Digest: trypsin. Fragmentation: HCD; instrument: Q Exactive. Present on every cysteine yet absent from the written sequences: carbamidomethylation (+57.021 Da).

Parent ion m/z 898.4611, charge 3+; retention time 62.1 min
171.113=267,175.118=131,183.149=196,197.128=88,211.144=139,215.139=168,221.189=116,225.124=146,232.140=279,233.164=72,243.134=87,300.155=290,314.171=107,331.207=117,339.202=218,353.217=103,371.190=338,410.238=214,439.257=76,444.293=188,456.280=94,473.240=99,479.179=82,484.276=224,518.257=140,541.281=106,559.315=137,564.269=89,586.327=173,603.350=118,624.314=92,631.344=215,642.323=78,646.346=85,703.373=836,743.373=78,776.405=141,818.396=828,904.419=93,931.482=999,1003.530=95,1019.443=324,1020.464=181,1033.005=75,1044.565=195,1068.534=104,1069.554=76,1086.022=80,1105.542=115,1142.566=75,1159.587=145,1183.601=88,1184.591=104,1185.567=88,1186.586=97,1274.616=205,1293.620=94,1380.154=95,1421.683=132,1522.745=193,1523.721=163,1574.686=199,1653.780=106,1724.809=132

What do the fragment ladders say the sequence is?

For the precursor at m/z 898.4611 in charge state 3+, the neutral mass is 2692.361 Da.

y ladder (C-terminus first), start = water + proton (19.018):
y1 175.118: +156.100 = R
y2 232.140: +57.022 = G
y3 331.207: +99.067 = V
y4 444.293: +113.086 = L/I
y5 559.315: +115.022 = D
y6 646.346: +87.031 = S
y7 703.373: +57.027 = G
y8 818.396: +115.023 = D
y9 931.482: +113.086 = L/I
y10 1044.565: +113.083 = L/I
y11 1159.587: +115.022 = D
y12 1274.616: +115.029 = D
y13 1421.683: +147.067 = F
y14 1522.745: +101.062 = T
y15 1653.780: +131.035 = M
y16 1724.809: +71.029 = A
From the end of the y ladder to the whole peptide (MH+): 968.56 = a stretch that the mass alone does not identify

b series, N-terminal end first, starting from the mass of a proton (1.007):
b2 171.113: +170.106 = a gap that may be A + V, or G + L/I (this step gives no order)
b3 300.155: +129.042 = E
b4 371.190: +71.035 = A
b5 484.276: +113.086 = L/I
b6 631.344: +147.068 = F

Between the cleavages of b 631.344 and y 1724.809, by the precursor mass: 338.22 = a stretch that the mass alone does not identify

Combined: (170.106 Da)EALF(338.22 Da)AMTFDDLLDGSDLVGR. These steps give only the mass of each gap. L stands for leucine or isoleucine, which have the same mass.

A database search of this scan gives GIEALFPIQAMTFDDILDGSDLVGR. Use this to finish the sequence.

170.106 Da is GI, whose residues add up to 170.106.
338.22 Da is PIQ, whose residues add up to 338.195.
The whole peptide comes to 2692.342 Da, against 2692.361 measured.

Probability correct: 90%
Peak labels: y1 = 175.118 | y2 = 232.140 | y3 = 331.207 | y4 = 444.293 | y5 = 559.315 | y6 = 646.346 | y7 = 703.373 | y8 = 818.396 | y9 = 931.482 | y10 = 1044.565 | y11 = 1159.587 | y12 = 1274.616 | y13 = 1421.683 | y14 = 1522.745 | y15 = 1653.780 | y16 = 1724.809 | y20²⁺ = 1105.542 | b2 = 171.113 | b3 = 300.155 | b4 = 371.190 | b5 = 484.276 | b6 = 631.344 | y11-NH3 = 1142.566 | a5 = 456.280 | a6 = 603.350 | int. PI-CO = 183.149 | int. PI = 211.144 | int. IE-CO = 215.139 | int. IE-H2O = 225.124 | int. IE = 243.134 | int. IEA = 314.171 | int. PIQ = 339.202 | int. PIQA = 410.238 | int. TFDD = 479.179 | int. PIQAM = 541.281 | int. PIQAMT = 642.323